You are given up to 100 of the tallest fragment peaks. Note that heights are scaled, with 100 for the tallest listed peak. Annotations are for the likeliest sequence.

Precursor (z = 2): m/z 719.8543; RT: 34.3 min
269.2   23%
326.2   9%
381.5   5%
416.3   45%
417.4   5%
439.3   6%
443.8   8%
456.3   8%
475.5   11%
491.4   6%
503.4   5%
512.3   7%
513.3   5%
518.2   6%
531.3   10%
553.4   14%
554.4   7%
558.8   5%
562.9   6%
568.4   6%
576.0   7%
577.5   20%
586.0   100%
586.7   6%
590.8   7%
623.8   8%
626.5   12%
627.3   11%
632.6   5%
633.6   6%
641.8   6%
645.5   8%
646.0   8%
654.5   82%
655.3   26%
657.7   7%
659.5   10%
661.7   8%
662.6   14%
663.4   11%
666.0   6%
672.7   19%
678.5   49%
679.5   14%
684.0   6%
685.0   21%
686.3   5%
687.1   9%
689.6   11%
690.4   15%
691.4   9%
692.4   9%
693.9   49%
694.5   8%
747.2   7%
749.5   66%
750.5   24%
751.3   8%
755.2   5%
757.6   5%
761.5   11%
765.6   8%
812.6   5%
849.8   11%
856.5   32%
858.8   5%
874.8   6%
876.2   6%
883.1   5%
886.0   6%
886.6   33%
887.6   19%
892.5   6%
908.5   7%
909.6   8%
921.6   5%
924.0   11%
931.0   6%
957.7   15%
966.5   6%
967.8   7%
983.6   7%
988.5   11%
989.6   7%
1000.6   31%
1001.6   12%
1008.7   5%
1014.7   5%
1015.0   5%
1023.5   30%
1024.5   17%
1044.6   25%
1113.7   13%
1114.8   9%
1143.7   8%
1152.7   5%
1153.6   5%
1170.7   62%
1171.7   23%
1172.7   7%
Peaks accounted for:
- 269.2: b2
- 326.2: b3
- 416.3: y3
- 417.4: y3 M+1
- 439.3: b4
- 443.8: y7++
- 531.3: y4
- 553.4: b5
- 586.0: y10++
- 654.5: y11++
- 678.5: y5
- 679.5: y5 M+1
- 690.4: b6
- 749.5: y6
- 750.5: y6 M+1
- 761.5: b7
- 886.6: y7
- 887.6: y7 M+1
- 908.5: b8
- 983.6: y8-NH3
- 1000.6: y8
- 1001.6: y8 M+1
- 1023.5: b9
- 1024.5: b9 M+1
- 1113.7: y9
- 1114.8: y9 M+1
- 1152.7: y10-H2O
- 1153.6: y10-NH3
- 1170.7: y10
- 1171.7: y10 M+1
Best hit: MHGLNHAFDQLR
P(correct): 0.99
Modifications: none | Elemental formula: C62H95N21O17S | Calculated monoisotopic mass: 1437.6936 Da | Share of listed intensity explained: 54% | Bonds covered: 9 of 11 | Taxon: Mus musculus | Neutral mass: 1437.694 Da | Stretches of unproven order: Q10-R12

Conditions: The material is from Mus musculus. Experimental condition: material: SHH medulloblastoma tumor; health: SHH medulloblastoma; extract: Flag/HA tandem affinity purification, on-bead trypsin digest. Enzyme: trypsin. MS2 spectra: CID, acquired on LTQ Orbitrap Velos. Fragments were measured at unit resolution, so match them within 0.5 m/z.